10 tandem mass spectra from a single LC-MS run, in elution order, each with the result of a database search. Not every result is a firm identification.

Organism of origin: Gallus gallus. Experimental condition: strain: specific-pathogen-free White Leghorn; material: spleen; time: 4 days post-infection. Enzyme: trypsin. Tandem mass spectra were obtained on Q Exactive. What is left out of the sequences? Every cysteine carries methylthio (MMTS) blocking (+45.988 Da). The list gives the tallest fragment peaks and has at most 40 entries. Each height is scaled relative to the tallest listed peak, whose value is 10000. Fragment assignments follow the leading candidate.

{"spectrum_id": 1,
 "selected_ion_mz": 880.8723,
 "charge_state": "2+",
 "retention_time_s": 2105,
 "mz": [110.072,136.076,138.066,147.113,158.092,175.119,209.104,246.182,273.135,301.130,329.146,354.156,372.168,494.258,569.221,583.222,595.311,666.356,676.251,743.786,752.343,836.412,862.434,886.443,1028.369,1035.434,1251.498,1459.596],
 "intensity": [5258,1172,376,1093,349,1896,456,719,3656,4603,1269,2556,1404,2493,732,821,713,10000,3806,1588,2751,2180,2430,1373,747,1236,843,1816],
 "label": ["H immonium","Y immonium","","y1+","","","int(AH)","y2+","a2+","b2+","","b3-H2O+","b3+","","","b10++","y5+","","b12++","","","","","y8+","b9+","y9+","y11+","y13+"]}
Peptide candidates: {"HYAHTDCPGHADYVK via the M+1 peak": "99%"}
Calculated monoisotopic mass: 1758.7243 Da | Matched intensity: 55% | Organism: Gallus gallus

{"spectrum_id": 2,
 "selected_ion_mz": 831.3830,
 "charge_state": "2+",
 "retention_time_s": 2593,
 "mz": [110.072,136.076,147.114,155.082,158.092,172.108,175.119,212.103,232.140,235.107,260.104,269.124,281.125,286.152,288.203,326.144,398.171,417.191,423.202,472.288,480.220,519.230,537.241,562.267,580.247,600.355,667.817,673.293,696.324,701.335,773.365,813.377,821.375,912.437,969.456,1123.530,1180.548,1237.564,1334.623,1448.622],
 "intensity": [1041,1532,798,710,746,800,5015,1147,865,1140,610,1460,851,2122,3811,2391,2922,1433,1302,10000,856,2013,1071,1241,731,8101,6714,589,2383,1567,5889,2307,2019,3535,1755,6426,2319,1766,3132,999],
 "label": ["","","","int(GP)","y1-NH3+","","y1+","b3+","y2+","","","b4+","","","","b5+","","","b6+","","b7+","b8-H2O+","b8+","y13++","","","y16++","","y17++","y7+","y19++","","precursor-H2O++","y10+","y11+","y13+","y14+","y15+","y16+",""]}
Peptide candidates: {"GGPGGPGGPGGPGGPSGPMGR via the M+2 peak": "90%"}
Calculated monoisotopic mass: 1658.7583 Da | Matched intensity: 59%

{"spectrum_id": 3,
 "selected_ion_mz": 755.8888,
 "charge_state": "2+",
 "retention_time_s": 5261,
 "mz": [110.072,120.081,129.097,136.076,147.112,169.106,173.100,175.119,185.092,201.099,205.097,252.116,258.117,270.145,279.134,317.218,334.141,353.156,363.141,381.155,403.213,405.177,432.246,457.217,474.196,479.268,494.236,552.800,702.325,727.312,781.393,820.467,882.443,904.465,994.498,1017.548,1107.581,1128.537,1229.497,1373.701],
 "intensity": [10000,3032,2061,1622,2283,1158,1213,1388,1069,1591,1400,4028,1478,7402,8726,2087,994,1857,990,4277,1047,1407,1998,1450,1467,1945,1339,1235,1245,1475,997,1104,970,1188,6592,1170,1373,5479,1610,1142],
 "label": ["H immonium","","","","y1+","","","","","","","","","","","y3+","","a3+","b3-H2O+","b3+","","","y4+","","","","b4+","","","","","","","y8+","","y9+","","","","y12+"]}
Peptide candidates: {"HNEILTELEN(+0.98)GIK": "98%"}
Calculated monoisotopic mass: 1509.7675 Da | Precursor mass error: -2.9 ppm | Matched intensity: 30% | Organism: Gallus gallus

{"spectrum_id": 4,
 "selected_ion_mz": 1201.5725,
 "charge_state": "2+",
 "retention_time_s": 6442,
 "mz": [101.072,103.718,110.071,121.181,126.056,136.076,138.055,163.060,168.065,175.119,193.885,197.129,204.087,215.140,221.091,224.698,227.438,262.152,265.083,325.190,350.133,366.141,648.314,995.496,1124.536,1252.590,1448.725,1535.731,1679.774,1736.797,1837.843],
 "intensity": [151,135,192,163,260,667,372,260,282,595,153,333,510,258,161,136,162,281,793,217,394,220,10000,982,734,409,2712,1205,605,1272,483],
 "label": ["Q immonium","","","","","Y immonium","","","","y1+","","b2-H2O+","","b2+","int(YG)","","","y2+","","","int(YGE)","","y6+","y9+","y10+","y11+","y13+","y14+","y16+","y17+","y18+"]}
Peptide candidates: {"ITYGETGGSSPVQEFTVPGTMSR via the M+1 peak": "99%"}
Calculated monoisotopic mass: 2400.1267 Da | Matched intensity: 85% | Organism: Gallus gallus

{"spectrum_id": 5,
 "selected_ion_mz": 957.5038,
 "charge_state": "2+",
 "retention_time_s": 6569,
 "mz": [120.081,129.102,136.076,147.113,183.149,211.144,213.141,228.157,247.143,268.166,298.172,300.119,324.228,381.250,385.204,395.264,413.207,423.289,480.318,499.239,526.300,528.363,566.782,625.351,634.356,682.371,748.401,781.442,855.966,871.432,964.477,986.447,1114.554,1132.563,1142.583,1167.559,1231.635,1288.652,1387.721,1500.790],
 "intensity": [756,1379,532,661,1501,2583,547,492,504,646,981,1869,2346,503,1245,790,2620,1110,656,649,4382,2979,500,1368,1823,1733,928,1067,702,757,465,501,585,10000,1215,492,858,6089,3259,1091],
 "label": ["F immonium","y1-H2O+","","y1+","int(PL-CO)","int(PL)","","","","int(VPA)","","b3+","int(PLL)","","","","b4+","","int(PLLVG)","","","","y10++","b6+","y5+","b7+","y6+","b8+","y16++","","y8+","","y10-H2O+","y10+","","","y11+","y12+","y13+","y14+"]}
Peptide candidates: {"SDPLLVGVPASENPFKDK via the M+1 peak": "99%"}
Calculated monoisotopic mass: 1911.9942 Da | Matched intensity: 72% | Organism: Gallus gallus

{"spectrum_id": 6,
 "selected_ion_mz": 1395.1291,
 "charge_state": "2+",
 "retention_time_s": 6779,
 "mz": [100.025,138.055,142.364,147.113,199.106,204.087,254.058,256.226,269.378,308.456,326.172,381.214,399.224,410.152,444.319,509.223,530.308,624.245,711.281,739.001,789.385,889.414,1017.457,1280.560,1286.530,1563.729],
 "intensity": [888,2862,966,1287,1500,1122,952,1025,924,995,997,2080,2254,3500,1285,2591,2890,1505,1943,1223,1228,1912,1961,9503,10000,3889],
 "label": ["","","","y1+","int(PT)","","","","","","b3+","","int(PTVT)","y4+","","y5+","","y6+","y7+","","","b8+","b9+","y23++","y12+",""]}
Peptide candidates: {"IDPTVTMMQVEEKPDVTYSDVGGCK via the M+1 peak": "90%"}
Calculated monoisotopic mass: 2787.2475 Da | Matched intensity: 64% | Organism: Gallus gallus

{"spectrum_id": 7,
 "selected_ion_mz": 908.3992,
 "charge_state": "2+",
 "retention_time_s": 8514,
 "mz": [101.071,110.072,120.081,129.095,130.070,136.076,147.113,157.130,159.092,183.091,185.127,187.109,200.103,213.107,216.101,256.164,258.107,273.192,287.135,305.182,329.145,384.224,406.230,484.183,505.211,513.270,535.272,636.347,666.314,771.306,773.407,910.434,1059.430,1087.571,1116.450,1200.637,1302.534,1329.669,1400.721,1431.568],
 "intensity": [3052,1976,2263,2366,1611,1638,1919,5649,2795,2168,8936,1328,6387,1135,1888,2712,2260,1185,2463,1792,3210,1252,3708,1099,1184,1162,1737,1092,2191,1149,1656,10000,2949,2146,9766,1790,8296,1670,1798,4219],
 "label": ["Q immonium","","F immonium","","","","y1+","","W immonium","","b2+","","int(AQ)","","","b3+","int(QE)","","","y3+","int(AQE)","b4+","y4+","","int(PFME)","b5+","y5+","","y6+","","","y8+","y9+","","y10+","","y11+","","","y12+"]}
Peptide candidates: {"ALAQEWGCPFMETSAK via the M+1 peak": "99%"}
Calculated monoisotopic mass: 1813.7837 Da | Matched intensity: 70% | Organism: Gallus gallus

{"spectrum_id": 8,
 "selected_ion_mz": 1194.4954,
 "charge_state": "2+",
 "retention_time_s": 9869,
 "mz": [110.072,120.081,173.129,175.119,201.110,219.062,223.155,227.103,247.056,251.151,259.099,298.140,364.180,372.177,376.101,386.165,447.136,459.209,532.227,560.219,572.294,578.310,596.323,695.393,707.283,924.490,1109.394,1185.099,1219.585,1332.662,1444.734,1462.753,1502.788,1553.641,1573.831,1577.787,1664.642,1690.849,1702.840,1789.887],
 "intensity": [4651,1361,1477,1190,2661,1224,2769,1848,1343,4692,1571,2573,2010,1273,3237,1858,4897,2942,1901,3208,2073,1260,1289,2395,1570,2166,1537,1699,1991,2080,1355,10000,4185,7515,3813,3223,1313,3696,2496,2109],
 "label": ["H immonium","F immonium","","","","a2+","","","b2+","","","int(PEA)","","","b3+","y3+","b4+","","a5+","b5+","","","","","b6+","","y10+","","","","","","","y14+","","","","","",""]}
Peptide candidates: {"CPEALFQPSFLGMESCGIHET": "45%", "CPEAIFQPSFLGMESCGIHET": "45%"}
The I/L forms fit the peaks equally well.

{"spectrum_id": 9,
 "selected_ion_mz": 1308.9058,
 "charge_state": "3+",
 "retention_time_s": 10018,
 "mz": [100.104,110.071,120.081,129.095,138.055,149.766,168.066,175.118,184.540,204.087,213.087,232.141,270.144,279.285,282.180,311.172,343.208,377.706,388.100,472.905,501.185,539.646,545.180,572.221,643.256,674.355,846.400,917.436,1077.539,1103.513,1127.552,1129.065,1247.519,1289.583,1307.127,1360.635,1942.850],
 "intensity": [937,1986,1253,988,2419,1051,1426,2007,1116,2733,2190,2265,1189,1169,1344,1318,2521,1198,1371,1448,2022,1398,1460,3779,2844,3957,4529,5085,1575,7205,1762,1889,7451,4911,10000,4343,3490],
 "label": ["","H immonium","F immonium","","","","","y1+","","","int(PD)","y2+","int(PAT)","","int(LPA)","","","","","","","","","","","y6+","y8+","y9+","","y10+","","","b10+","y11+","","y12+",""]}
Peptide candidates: {"SNQEFHEDLFPDCAGMLPATDAQAWWAGDSQQVGR via the M+1 peak": "90%"}
Calculated monoisotopic mass: 3922.6774 Da | Matched intensity: 50%

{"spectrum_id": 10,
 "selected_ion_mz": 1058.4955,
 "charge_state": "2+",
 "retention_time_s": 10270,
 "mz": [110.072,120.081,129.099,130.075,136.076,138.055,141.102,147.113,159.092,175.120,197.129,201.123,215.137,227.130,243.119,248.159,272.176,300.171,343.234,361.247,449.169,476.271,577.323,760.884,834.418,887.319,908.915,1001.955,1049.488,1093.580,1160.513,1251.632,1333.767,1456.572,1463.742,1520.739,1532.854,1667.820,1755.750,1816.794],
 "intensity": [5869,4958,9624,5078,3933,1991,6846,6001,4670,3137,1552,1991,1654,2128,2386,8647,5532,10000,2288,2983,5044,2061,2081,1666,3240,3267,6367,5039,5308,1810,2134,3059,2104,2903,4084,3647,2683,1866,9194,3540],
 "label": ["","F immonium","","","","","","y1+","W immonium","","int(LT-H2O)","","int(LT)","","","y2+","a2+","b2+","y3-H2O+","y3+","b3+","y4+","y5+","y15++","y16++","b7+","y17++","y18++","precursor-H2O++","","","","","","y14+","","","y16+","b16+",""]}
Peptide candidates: {"IWCFGPDGTGPNILTDITK and a sodium ion in place of a proton (+21.982 Da), position not fixed by the fragments": "90%"}
Organism: Gallus gallus